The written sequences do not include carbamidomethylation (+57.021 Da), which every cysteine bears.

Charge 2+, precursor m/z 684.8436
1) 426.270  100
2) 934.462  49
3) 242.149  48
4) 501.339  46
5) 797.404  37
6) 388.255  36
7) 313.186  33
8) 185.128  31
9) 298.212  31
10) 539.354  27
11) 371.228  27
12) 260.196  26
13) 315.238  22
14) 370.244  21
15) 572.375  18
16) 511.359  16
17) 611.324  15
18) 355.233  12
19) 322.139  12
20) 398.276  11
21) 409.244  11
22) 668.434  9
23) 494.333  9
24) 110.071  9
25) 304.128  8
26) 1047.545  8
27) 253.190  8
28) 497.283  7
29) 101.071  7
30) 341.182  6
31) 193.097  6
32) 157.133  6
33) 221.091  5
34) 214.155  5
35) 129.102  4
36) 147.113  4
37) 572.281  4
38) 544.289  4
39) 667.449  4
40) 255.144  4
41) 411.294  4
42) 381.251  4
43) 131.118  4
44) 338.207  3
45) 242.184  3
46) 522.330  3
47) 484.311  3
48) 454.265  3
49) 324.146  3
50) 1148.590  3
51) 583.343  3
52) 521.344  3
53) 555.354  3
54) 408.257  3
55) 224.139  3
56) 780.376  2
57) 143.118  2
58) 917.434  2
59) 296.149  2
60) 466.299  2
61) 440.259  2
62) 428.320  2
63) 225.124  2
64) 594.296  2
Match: GYTIHWNGPAPR (confidence 0.99)
Modifications: none
Monoisotopic mass: 1367.6735 Da
Share of listed intensity explained: 22%
Bonds covered: 7 of 11
Interpreted peaks:
- 110.071: imm H
- 193.097: a2
- 221.091: b2
- 255.144: y2-17
- 304.128: b3-18
- 322.139: b3
- 440.259: y4
- 497.283: y5
- 544.289: a5
- 572.281: b5
- 594.296: y6-17
- 611.324: y6
- 780.376: y7-17
- 797.404: y7
- 917.434: y8-17
- 934.462: y8
- 1047.545: y9
- 1148.590: y10

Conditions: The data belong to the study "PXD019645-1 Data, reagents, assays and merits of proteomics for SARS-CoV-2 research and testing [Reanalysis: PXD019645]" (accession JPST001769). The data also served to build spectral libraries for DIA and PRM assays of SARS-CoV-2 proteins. Digestion enzyme: trypsin. Recorded on Orbitrap Fusion Lumos.